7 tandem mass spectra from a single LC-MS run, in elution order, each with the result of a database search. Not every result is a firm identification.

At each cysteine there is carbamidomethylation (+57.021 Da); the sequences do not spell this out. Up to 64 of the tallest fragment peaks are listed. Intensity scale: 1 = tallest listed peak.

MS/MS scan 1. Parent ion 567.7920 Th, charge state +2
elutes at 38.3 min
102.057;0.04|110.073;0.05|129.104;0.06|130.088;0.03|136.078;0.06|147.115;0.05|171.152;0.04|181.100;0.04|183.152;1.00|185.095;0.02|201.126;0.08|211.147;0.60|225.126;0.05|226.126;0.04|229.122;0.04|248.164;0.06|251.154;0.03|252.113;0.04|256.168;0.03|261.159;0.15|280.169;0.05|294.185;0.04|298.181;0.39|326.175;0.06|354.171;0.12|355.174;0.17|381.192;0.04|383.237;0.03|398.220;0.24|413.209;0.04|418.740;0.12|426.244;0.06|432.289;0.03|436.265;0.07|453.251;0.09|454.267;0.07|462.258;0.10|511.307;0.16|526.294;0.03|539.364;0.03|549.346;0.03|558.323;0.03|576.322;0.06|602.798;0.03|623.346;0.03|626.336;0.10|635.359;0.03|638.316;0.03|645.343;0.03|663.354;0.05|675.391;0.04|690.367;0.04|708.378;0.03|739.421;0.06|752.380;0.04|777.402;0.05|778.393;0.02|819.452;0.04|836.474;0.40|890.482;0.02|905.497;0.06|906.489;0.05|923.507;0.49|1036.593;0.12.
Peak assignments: [(147.115, "y1 +K"), (248.164, "y2 +T"), (432.289, "y4 +AI"), (675.391, "y6 +GW"), (890.482, "y8 +TN"), (129.104, "y1-H2O"), (130.088, "y1-NH3"), (102.057, "a1")]
Suggested sequence: ENTNGWAITK via the M+1 peak
Confidence: weak

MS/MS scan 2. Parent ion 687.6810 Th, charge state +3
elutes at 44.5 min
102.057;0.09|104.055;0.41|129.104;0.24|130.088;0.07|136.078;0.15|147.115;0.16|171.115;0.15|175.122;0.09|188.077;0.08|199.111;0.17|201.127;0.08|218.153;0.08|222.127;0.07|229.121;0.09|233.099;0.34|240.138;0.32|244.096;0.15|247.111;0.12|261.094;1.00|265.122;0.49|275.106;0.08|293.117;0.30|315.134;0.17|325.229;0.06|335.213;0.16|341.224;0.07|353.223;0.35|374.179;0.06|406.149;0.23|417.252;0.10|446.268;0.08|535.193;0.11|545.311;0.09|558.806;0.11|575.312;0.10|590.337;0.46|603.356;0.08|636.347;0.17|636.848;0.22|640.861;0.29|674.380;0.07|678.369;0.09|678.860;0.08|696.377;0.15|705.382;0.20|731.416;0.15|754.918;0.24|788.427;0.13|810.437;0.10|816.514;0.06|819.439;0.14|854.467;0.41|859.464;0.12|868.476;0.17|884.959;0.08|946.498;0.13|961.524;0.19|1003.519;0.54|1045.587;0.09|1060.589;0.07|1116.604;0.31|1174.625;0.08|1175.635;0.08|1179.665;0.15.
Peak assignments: [(147.115, "y1 +K"), (218.153, "y2 +A"), (417.252, "y5 +GAA"), (545.311, "y7 +AG"), (731.416, "y9 +SV"), (868.476, "y10 +H"), (1179.665, "y13 +PTL"), (590.337, "y13^2"), (640.861, "y14^2 +T"), (705.382, "y15^2 +E"), (754.918, "y16^2 +V"), (819.439, "y17^2 +E"), (884.959, "y18^2 +M"), (293.117, "b2 +EY"), (129.104, "y1-H2O"), (130.088, "y1-NH3"), (201.127, "y2-NH3"), (696.377, "y15-H2O^2"), (810.437, "y17-H2O^2"), (275.106, "b2-H2O"), (406.149, "b3-H2O"), (535.193, "b4-H2O"), (102.057, "a1"), (265.122, "a2"), (171.115, "internal VA"), (199.111, "internal TP"), (229.121, "internal EV"), (233.099, "internal ME-CO"), (261.094, "internal ME"), (104.055, "imm(M)"), (136.078, "imm(Y)")]
Suggested sequence: EYMEVETPTLHSVAGGAAAK
Confidence: very strong
Cleavages seen: 12 of 19 | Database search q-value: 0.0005 | Protein's organism: Brochothrix thermosphacta

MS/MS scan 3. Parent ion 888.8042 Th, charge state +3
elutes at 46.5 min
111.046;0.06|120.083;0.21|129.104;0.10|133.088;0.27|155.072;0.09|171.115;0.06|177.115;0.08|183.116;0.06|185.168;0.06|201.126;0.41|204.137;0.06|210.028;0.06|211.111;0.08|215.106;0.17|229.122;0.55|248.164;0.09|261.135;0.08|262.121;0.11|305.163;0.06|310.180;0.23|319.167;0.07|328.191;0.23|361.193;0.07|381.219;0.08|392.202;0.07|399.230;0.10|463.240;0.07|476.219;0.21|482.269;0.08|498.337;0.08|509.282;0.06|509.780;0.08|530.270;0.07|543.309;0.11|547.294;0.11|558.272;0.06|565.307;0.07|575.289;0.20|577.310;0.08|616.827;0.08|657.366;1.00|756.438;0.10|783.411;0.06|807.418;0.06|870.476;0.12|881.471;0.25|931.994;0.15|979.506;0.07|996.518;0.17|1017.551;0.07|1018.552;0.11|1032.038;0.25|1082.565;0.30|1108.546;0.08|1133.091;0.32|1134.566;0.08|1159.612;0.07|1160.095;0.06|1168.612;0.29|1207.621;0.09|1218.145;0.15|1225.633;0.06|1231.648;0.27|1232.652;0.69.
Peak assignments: [(248.164, "y2 +TK"), (807.418, "y7"), (979.506, "y9 +TA"), (1108.546, "y10 +E"), (1207.621, "y11 +V"), (783.411, "y14^2 +TEK"), (881.471, "y16^2 +PV"), (931.994, "y17^2 +T"), (996.518, "y18^2 +E"), (1032.038, "y19^2 +A"), (1082.565, "y20^2 +T"), (1133.091, "y21^2 +T"), (1168.612, "y22^2 +A"), (1218.145, "y23^2 +V"), (229.122, "b2 +EV"), (328.191, "b3 +V"), (399.230, "b4 +A"), (129.104, "y1-H2O"), (1159.612, "y22-H2O^2"), (1160.095, "y22-NH3^2"), (211.111, "b2-H2O"), (310.180, "b3-H2O"), (381.219, "b4-H2O"), (482.269, "b5-H2O"), (201.126, "a2"), (171.115, "internal VA")]
Suggested sequence: EVVATTAETPVTEKVETATETVETK via the M+1 peak
Confidence: very strong
Cleavages seen: 14 of 24 | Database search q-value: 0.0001 | Protein's organism: Brochothrix thermosphacta

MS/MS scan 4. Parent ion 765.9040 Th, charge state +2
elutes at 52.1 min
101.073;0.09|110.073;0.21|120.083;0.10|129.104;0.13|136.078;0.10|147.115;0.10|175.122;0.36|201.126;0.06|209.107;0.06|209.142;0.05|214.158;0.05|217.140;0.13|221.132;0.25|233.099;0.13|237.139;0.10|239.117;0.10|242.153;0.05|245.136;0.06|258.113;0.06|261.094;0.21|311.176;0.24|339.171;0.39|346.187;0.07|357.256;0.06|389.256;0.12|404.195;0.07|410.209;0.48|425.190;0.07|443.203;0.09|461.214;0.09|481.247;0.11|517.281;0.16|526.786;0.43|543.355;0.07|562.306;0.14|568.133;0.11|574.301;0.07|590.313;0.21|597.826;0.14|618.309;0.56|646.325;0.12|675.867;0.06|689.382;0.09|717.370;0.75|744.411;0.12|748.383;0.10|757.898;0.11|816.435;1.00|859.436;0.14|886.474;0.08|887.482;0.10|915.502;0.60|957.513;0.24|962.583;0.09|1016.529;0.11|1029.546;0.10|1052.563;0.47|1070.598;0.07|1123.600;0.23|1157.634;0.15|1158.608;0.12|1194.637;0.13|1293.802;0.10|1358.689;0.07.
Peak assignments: [(147.115, "y1 +K"), (543.355, "y5"), (886.474, "y8 +NN(+0.98)N"), (957.513, "y9 +A"), (1070.598, "y10 +I"), (1157.634, "y11 +S"), (261.094, "b2 +EM"), (461.214, "b4 +IS"), (574.301, "b5 +I"), (129.104, "y1-H2O"), (443.203, "b4-H2O"), (233.099, "a2"), (346.187, "a3")]
Suggested sequence: EMISIANN(+0.98)NPLSVK
Confidence: very weak
Lower-ranked matches: EMISIAN(+0.98)NNPLSVK (very weak); EMISIANNN(+0.98)PLSVK (very weak)
These differ only in where the modification sits.
Protein's organism: Brochothrix thermosphacta

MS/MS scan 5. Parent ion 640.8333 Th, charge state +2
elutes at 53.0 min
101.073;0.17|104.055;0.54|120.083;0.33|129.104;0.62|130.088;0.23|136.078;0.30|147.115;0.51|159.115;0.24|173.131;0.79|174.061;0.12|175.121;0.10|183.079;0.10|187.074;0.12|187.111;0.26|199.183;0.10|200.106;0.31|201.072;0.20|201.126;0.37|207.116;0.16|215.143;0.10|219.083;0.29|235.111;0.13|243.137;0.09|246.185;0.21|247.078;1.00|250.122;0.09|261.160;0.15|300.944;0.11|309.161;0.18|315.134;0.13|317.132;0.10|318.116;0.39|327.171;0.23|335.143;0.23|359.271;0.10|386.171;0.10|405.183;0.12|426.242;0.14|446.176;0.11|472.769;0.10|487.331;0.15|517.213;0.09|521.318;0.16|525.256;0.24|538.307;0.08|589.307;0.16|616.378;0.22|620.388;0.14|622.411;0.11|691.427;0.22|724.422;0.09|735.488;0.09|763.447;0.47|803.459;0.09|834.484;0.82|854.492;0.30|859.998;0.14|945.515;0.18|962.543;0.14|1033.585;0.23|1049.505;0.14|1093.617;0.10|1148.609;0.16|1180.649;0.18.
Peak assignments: [(147.115, "y1 +K"), (246.185, "y2 +V"), (359.271, "y3 +L"), (487.331, "y4 +Q"), (616.378, "y5 +E"), (763.447, "y6 +F"), (834.484, "y7 +A"), (962.543, "y8 +Q"), (1033.585, "y9 +A"), (1148.609, "y10 +D"), (247.078, "b2 +MD"), (318.116, "b3 +A"), (446.176, "b4 +Q"), (517.213, "b5 +A"), (129.104, "y1-H2O"), (130.088, "y1-NH3"), (945.515, "y8-NH3"), (472.769, "y8-H2O^2"), (219.083, "a2"), (187.074, "internal DA"), (200.106, "internal AQ"), (315.134, "internal DAQ"), (386.171, "internal DAQA"), (405.183, "internal FEQ"), (101.073, "imm(Q)"), (104.055, "imm(M)"), (120.083, "imm(F)")]
Suggested sequence: MDAQAFEQLVK via the M+1 peak
Confidence: very strong
Cleavages seen: 10 of 10 | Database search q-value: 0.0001

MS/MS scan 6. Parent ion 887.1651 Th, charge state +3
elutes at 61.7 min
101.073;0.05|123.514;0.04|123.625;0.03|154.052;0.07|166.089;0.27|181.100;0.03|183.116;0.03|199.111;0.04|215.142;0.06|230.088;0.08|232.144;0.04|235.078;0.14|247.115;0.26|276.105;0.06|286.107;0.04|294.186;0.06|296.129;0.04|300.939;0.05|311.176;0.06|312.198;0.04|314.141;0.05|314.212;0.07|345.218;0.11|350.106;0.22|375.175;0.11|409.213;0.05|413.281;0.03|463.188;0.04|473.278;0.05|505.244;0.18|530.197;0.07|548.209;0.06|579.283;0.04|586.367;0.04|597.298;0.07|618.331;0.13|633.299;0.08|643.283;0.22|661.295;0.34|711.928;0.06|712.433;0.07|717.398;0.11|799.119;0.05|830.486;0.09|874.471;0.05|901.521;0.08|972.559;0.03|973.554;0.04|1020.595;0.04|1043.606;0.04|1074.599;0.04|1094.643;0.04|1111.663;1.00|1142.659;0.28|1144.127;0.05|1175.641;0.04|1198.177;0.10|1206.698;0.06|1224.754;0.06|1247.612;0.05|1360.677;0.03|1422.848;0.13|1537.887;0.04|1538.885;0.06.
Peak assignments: [(345.218, "y3 +PTK"), (473.278, "y5 +GA"), (586.367, "y6 +L"), (972.559, "y9 +WTV"), (1043.606, "y10 +A"), (1020.595, "y19^2"), (1142.659, "y21^2 +PF"), (1206.698, "y22^2 +Q"), (247.115, "b2 +VM(+15.99)"), (375.175, "b3 +Q"), (1198.177, "y22-NH3^2"), (183.116, "b2-CH4SO"), (311.176, "b3-CH4SO"), (101.073, "imm(Q)")]
Suggested sequence: VM(+15.99)QPFLQLAQSDKIAWTVLGAPTK via the M+1 peak
Confidence: strong
Cleavages seen: 8 of 23 | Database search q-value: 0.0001

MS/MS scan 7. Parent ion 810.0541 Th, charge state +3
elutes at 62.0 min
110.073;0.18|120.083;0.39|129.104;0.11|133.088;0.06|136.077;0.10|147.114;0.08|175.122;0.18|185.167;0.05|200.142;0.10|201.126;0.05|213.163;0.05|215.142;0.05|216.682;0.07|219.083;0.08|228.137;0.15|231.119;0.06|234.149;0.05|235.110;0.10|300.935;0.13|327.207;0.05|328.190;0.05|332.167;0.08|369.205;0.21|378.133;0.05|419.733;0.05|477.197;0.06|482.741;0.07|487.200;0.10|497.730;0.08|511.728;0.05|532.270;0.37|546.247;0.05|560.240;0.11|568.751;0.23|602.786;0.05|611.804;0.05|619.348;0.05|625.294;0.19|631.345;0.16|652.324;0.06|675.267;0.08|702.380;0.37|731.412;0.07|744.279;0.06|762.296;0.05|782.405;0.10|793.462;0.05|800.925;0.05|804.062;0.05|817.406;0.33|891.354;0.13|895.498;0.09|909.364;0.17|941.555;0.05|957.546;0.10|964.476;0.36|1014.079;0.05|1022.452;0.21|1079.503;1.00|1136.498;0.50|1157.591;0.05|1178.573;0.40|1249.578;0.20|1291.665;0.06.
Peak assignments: [(175.122, "y1 +R"), (369.205, "y3 +GH"), (532.270, "y4 +Y"), (631.345, "y5 +V"), (702.380, "y6 +A"), (817.406, "y7 +D"), (964.476, "y8 +F"), (482.741, "y8^2"), (1079.503, "y9 +D"), (1178.573, "y10 +V"), (1291.665, "y11 +L"), (487.200, "b4"), (675.267, "b6 +GM"), (762.296, "b7 +S"), (909.364, "b8 +F"), (1022.452, "b9 +L"), (511.728, "b9^2"), (1136.498, "b10 +N"), (568.751, "b10^2"), (1249.578, "b11 +L"), (625.294, "b11^2"), (744.279, "b7-H2O"), (891.354, "b8-H2O"), (560.240, "b10-NH3^2"), (185.167, "internal LV-CO"), (200.142, "internal LN-CO"), (213.163, "internal LV"), (219.083, "internal MS"), (228.137, "internal LN"), (235.110, "internal SF"), (327.207, "internal NLV"), (328.190, "internal LVD"), (378.133, "internal DFD"), (110.073, "imm(H)"), (120.083, "imm(F)"), (136.077, "imm(Y)")]
Suggested sequence: SDFHGMSFLNLVDFDAVYGHR via the M+1 peak
Confidence: very strong
Cleavages seen: 15 of 20 | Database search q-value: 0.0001 | Protein's organism: Brochothrix thermosphacta

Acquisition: The sample: material: bacterial cells; medium: meat simulation medium; time: exponential growth phase. Proteolysis: trypsin. Spectra from Q Exactive HF-X, fragmentation method HCD.